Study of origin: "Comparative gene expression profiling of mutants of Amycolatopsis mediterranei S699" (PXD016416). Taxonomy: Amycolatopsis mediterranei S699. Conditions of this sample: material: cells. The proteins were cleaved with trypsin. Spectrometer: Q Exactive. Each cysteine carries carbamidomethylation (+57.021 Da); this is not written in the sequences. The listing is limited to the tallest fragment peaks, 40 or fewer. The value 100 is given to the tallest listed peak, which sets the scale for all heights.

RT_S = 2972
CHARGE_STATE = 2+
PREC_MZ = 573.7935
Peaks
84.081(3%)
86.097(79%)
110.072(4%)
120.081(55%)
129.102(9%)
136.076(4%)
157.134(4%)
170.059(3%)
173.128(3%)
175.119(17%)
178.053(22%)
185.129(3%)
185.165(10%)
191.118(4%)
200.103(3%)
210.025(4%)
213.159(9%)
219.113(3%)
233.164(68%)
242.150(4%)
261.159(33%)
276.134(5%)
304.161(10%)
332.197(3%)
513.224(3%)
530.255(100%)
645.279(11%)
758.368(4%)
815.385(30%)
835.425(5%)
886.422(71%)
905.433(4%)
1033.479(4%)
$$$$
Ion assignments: 175.119 [y1], 304.161 [y2], 530.255 [y4], 645.279 [y5], 758.368 [y6], 815.385 [y7], 886.422 [y8], 1033.479 [y9], 261.159 [b2], 332.197 [b3], 513.224 [y4-NH3], 233.164 [a2], 191.118 [internal FA-CO], 219.113 [internal FA], 242.150 [internal AGL], 276.134 [internal FAG], 86.097 [imm. L/I], 120.081 [imm. F]
Candidates: {"LFAGLDPEER": "very high, 99%"}
Modified residues: none | Precursor error: +0.7 ppm | Intensity explained: 85% | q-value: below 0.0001 | Protein match: Imidazole glycerol phosphate synthase subunit HisH (hisH, A0A9R0NUF4) | Protein positions: 129-138 | Species: Amycolatopsis mediterranei | Measured neutral mass: 1145.572 Da